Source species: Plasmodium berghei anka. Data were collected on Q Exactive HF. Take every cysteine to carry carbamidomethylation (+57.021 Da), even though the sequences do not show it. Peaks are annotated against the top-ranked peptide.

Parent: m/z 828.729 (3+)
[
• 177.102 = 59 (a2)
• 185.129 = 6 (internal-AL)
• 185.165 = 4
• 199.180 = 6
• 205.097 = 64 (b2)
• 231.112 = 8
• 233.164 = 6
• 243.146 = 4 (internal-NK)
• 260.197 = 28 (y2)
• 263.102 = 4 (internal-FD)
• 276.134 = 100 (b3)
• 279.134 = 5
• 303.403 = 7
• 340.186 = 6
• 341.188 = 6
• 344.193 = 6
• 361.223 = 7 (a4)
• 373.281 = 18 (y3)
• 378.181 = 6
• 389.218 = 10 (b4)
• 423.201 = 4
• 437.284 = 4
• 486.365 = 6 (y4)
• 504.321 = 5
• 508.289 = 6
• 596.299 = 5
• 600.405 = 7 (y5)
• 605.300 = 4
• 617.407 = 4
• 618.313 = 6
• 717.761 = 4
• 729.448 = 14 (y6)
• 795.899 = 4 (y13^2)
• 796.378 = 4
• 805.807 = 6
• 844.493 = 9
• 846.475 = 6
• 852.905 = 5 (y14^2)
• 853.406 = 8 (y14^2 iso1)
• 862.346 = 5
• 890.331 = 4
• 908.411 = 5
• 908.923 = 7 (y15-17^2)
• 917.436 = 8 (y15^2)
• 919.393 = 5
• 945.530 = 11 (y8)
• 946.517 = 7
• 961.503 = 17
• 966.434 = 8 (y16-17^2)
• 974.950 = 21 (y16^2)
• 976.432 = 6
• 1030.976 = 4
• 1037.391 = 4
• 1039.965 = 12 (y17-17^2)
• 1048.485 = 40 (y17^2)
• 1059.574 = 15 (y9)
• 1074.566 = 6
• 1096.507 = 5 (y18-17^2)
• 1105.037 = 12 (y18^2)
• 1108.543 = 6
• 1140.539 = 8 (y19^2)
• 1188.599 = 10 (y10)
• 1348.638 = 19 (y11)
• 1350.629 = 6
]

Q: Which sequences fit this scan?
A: GFALFDENNKCENTDENLILK
Reliability: 99%

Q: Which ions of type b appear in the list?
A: b2, b3 and b4.

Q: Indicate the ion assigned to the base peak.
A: At m/z 276.134 the ion is b3, which denotes the first 3 residues (GFA), charge 1+.

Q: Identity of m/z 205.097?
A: The peak at m/z 205.097 is assigned to b2, which represents the first 2 residues (GF), charge 1+.